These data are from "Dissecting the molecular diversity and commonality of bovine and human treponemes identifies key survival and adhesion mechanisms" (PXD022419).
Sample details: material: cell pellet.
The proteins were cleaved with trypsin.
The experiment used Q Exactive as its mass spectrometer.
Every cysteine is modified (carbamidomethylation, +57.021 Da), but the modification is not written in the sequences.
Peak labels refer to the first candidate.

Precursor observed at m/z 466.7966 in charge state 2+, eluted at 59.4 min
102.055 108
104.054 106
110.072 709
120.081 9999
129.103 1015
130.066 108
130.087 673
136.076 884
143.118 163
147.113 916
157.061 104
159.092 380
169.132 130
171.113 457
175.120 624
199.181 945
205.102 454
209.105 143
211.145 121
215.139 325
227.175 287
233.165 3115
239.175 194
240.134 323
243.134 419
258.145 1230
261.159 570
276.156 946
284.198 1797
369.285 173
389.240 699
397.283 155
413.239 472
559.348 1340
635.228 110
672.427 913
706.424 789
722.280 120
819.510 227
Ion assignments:
102.055 → imm. E
120.081 → imm. F
129.103 → y1-H2O+
130.087 → y1-NH3+
143.118 → int. IG-CO
147.113 → y1+
171.113 → int. IG
199.181 → int. LI-CO
215.139 → int. IE-CO
227.175 → int. LI
233.165 → a2+
243.134 → int. IE
258.145 → y2-H2O+
261.159 → b2+
276.156 → y2+
284.198 → int. LIG
389.240 → y3+
397.283 → int. LIGL
413.239 → int. GLIE
559.348 → y5+
672.427 → y6+
What it could be:
- FLIGLIEK	98%
Modifications: none | Precursor error: +4.7 ppm | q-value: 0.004 | Protein match: ABC transporter permease (FUT82_12470, A0AAE6M8R2) | Residues whose order the peaks leave open: F1-L2, G4-L5